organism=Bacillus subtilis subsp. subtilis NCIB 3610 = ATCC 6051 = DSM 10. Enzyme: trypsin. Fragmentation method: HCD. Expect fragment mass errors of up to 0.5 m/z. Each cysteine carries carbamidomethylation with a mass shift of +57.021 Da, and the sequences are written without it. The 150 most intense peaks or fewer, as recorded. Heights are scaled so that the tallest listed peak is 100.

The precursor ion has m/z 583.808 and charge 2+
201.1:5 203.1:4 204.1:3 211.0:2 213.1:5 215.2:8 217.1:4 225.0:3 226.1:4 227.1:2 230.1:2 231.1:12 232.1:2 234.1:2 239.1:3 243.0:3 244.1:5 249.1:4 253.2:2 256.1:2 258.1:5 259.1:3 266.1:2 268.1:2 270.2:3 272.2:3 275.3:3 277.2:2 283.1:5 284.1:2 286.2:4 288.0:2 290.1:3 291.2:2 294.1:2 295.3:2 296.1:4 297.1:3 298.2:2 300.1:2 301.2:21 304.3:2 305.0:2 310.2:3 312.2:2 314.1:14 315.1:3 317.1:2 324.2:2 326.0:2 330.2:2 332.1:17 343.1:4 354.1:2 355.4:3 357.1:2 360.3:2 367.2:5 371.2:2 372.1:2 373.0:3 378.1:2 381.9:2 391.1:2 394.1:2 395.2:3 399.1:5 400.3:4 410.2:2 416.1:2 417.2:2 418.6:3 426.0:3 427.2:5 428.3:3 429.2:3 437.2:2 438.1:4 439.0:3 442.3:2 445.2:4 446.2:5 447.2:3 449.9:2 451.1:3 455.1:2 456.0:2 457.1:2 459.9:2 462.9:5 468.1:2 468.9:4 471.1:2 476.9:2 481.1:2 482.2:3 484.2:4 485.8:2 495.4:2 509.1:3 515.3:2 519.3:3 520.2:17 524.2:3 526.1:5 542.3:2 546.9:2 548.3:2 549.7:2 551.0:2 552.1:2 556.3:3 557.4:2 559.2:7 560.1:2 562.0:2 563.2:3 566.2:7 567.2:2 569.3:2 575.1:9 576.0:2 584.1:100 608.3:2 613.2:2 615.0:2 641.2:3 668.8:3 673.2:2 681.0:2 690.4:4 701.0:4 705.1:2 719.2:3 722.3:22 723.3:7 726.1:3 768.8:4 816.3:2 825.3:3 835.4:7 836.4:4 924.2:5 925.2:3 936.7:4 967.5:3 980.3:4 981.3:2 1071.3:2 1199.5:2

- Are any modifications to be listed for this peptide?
  Nope.

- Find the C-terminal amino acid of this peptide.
  Lysine [K].

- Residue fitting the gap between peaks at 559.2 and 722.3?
  A gap of 163.1 fits tyrosine (Y), residue mass 163.1.

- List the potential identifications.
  {"DDTLYINGKK": "99%"}

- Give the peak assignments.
  a2 203.1, b2 231.1, y2 275.3, b3-18 or y3-18 314.1, y3 or b3 332.1, b4 445.2, y4 446.2, y5 559.2, y5 13C 560.1, p-18^2+ 575.1, b5 608.3, y6 722.3, y6 13C 723.3, y7 835.4, y7 13C 836.4

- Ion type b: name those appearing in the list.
  b2, b4 and b5.